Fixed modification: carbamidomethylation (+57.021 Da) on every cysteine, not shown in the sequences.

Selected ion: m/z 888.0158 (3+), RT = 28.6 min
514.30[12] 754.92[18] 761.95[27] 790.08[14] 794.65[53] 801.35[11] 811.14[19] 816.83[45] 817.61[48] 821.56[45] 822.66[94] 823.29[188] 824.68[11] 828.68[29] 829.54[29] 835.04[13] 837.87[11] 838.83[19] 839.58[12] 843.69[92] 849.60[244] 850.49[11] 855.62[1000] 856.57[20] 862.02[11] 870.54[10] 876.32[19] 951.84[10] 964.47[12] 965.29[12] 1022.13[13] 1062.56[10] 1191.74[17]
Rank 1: GGS[Phospho]GGGS[Phospho]DKAGYTTDESSSSSLHTTR (toss-up, 60%)
Measured neutral mass: 2661.026 Da
Identified fragments: y23-H3PO4+++ = 761.95, y23+++ = 794.65, y24-H3PO4+++ = 817.61, parent-H3PO4+++ = 855.62

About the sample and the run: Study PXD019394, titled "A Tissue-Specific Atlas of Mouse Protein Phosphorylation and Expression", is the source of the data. Taxonomy: Mus musculus. Part of a tissue atlas of mouse protein expression and phosphorylation across nine tissues. These runs hold brain protein expression profiled by GeLC-MS, with 12 gel slices, and testis phosphoproteome profiled by SCX fractionation and IMAC enrichment, with 12 fractions each injected twice. Sample conditions: run type: fraction series; material: testis; extract: phosphopeptides, SCX-IMAC enrichment; fraction: 8. The enzyme used for digestion was trypsin. Acquired on LTQ Orbitrap with CID. The fragment scans are low resolution (about ±0.5 m/z).